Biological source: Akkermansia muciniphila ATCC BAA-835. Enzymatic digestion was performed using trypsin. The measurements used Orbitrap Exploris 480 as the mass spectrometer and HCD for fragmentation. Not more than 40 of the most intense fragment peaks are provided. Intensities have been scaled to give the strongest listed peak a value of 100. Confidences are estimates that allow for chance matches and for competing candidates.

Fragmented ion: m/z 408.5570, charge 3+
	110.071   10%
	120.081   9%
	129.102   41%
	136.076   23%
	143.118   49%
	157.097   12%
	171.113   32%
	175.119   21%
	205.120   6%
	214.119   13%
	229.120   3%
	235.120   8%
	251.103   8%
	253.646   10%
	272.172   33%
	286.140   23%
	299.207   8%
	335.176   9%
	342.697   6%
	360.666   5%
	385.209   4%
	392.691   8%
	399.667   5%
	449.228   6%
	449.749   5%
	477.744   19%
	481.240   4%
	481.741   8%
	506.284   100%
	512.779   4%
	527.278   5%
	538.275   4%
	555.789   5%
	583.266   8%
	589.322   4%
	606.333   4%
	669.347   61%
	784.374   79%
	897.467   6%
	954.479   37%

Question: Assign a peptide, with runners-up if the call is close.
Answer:
* LGVGIDYPHPR (firm, 99%)

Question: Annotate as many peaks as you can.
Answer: 506.28 = y4 | 784.37 = y6 | 669.35 = y5 | 143.12 = a2 | 129.10 = internal GV-28 | 954.48 = y8 | 272.17 = y2 | 171.11 = b2 | 136.08 = imm. Y | 286.14 = internal GID | 175.12 = y1 | 477.74 = y8(2+) | 214.12 = internal GVG | 157.10 = internal GV | 253.65 = y4(2+) | 110.07 = imm. H | 335.18 = y5(2+) | 392.69 = y6(2+) | 235.12 = internal PH | 897.47 = y7 | 449.23 = y7(2+) | 205.12 = y3(2+) | 555.79 = y10(2+) | 527.28 = y9(2+) | 385.21 = internal VGID | 229.12 = internal ID